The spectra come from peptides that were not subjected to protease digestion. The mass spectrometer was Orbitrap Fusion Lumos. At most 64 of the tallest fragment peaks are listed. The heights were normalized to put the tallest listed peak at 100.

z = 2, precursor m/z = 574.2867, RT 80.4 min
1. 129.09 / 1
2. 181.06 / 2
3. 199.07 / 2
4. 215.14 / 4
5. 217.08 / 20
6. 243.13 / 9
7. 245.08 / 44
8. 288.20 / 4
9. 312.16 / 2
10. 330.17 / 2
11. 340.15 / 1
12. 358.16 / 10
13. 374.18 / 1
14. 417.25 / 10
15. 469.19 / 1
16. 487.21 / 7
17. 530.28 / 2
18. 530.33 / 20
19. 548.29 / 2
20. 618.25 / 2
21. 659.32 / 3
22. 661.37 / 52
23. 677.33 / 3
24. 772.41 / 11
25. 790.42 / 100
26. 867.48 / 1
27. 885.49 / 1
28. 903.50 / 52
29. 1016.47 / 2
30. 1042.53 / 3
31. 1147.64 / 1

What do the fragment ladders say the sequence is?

The precursor ion (m/z 574.2867, charge 2+) has a neutral mass of 1146.559 Da.

y ladder from the C-terminus, baseline water + proton = 19.018:
y2 288.20: +269.18 = maybe L/I + R; order not shown
y3 417.25: +129.05 = E
y4 530.33: +113.08 = L/I
y5 661.37: +131.04 = M
y6 790.42: +129.05 = E
y7 903.50: +113.08 = L/I
Mass difference, last y ion to MH+: 244.07 = maybe D + E; order not shown

Start at 1.007 (a proton) and follow the b series from the N-terminus:
b2 245.08: +244.07 = maybe D + E, or M(+15.99) + P; order not shown
b3 358.16: +113.08 = L/I
b4 487.21: +129.05 = E
b5 618.25: +131.04 = M
b 1016.47: +398.22 = an open gap
From: last b ion; to: whole peptide (MH+ - H2O); difference: 113.09 = L/I

From b 1016.47, y 288.20 and the neutral mass: 156.10 = R

Partial sequence: [gap 244.07]LEMLERL. I and L are not distinguished.

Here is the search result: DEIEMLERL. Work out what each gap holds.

Gap 244.07 -> DE (244.070)
The peptide's calculated mass is 1146.559 Da.

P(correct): 99%
Interpreted peaks: internal EI-CO at 215.14, a2 at 217.08, internal EI at 243.13, b2 at 245.08, y2 at 288.20, a3 at 330.17, b3-H2O at 340.15, b3 at 358.16, internal IEM at 374.18, y3 at 417.25, b4-H2O at 469.19, b4 at 487.21, internal MLER at 530.28, y4 at 530.33, b5 at 618.25, y5 at 661.37, y6-H2O at 772.41, y6 at 790.42, y7-H2O at 885.49, y7 at 903.50, b8 at 1016.47